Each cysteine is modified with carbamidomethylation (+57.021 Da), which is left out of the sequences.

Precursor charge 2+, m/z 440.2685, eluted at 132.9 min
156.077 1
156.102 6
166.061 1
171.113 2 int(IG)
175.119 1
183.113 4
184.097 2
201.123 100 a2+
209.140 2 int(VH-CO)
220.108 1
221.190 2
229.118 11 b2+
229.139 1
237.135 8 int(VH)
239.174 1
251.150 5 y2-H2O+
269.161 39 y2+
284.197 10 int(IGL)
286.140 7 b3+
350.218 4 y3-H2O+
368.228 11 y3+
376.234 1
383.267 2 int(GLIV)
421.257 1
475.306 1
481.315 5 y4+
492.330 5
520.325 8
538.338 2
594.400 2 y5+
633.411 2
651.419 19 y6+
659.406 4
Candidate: DIGLIVHL
ID confidence: 99%
Molecular formula: C41H70N10O11
Calculated mass: 878.5226 Da
Error: -0.1 ppm
Share of listed intensity explained: 83%
From protein: 2-amino-3,7-dideoxy-D-threo-hept-6-ulosonate synthase (aroA', O67506)
Protein positions: 72-79
Taxon: Aquifex aeolicus
Observed mass: 878.522 Da
Order taken from the database: D1-I2, H7-L8

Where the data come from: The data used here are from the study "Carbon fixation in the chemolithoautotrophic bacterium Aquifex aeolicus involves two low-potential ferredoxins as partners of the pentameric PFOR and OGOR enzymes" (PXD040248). The analysed material came from Aquifex aeolicus. Sample details: strain: VF5; material: cells; medium: SME mineral medium with thiosulfate under H2/CO2; time: late exponential phase; extract: total protein extract (5% SDS), S-Trap digestion. Proteins were proteolysed with trypsin. Spectra were acquired by HCD fragmentation; the instrument was Q Exactive.